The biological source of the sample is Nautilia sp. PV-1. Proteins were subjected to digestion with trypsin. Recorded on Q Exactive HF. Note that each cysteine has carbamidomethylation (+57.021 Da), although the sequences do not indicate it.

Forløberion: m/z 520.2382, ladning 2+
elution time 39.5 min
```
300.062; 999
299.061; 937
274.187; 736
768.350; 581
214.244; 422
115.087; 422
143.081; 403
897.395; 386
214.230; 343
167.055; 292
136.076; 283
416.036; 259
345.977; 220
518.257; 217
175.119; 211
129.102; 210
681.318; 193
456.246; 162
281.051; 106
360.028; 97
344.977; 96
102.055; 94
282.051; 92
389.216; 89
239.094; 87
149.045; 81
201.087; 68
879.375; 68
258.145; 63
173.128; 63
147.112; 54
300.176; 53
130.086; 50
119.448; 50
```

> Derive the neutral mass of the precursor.
1038.462 Da, found by subtracting 1.00728 from the m/z and multiplying the difference by 2.

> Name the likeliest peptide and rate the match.
AAESYEDVR
Assignment confidence: 99%

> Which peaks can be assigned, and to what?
{"Imm-E": 102.055, "a2": 115.087, "Imm-Y": 136.076, "b2": 143.081, "y1": 175.119, "int(AE)": 201.087, "y2": 274.187, "y3": 389.216, "y4": 518.257, "y5": 681.318, "y6": 768.350, "y7-H2O": 879.375, "y7": 897.395}

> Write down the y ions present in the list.
y1, y2, y3, y4, y5, y6 and y7.

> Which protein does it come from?
Malate dehydrogenase (mdh, B9L5I9, Nautilia profundicola), residues 62 to 70.

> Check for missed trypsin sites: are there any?
It has none.